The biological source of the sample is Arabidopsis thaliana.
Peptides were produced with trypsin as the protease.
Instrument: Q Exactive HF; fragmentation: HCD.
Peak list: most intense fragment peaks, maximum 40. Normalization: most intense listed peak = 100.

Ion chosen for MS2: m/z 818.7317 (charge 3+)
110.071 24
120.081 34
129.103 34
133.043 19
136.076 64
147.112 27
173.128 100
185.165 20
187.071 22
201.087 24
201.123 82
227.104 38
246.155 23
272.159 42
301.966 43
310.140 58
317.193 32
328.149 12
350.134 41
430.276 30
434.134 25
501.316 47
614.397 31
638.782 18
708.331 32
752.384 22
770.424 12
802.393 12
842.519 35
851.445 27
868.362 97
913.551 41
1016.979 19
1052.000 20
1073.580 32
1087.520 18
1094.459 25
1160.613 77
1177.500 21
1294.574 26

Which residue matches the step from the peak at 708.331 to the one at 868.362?
The gap is 160.031, which matches cysteine (C) with carbamidomethylation, residue mass 160.031.

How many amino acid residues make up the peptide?
Residues: 22.

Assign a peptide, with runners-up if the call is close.
HALEQEC(cam)PETVSC(cam)ADILALAAR, 99%

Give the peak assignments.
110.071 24 imm(H)
120.081 34 ?
129.103 34 ?
133.043 19 imm(C(cam))
136.076 64 ?
147.112 27 ?
173.128 100 int. TV-CO
185.165 20 ?
187.071 22 int. AD
201.087 24 ?
201.123 82 int. TV
227.104 38 int. PE
246.155 23 y2
272.159 42 ?
301.966 43 ?
310.140 58 int. PET-H2O
317.193 32 y3
328.149 12 int. PET
350.134 41 ?
430.276 30 y4
434.134 25 int. SC(cam)AD
501.316 47 y5
614.397 31 y6
638.782 18 b11-H2O++
708.331 32 b6
752.384 22 ?
770.424 12 ?
802.393 12 ?
842.519 35 y8
851.445 27 ?
868.362 97 b7
913.551 41 y9
1016.979 19 ?
1052.000 20 ?
1073.580 32 y10
1087.520 18 ?
1094.459 25 b9
1160.613 77 y11
1177.500 21 b10-H2O
1294.574 26 b11

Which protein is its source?
Peroxidase 72 (PER72, Q9FJZ9), residues 116 to 137 (shared; other genes: 4).

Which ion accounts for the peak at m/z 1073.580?
Peak m/z 1073.580 -> y10: the last 10 residues (CADILALAAR), charge 1+.

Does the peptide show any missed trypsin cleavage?
No.